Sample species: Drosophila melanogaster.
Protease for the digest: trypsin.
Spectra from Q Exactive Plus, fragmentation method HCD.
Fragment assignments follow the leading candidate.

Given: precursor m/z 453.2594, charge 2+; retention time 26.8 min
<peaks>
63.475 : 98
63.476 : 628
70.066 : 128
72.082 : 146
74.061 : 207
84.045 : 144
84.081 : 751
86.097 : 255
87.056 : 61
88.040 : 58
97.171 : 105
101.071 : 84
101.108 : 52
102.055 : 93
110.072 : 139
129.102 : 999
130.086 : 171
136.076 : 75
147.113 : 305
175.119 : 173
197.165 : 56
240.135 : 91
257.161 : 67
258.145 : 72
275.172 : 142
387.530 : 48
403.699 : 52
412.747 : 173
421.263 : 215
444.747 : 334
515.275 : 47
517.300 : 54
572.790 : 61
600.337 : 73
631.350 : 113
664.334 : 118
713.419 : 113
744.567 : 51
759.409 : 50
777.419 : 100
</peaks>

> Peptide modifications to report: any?
Yes (oxidation on M3).

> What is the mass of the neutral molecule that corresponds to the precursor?
904.504 Da, i.e. (m/z − 1.00728) × 2.

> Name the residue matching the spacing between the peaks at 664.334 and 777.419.
The gap is 113.085, which matches leucine or isoleucine (L/I), residue mass 113.084.

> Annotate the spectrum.
- y1 +K, 147.113
- y2 +Q, 275.172
- y4 +LE, 517.300
- y5 +M(ox), 664.334
- y6 +I, 777.419
- b5, 631.350
- b6 +Q, 759.409
- y1-H2O, 129.102
- y1-NH3, 130.086
- y2-H2O, 257.161
- y2-NH3, 258.145
- y5-CH4SO, 600.337
- y6-CH4SO, 713.419
- a1, 101.108
- prec-CH4SO^2, 421.263
- prec-NH3^2, 444.747
- immonium E-H2O, 84.045
- immonium K-NH3, 84.081
- immonium L/I, 86.097
- immonium Q, 101.071
- immonium E, 102.055

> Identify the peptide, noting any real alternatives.
KIM(ox)LEQK 98%

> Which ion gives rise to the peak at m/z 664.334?
Identity of m/z 664.334: y5 - the last 5 residues (MLEQK), charge 1+.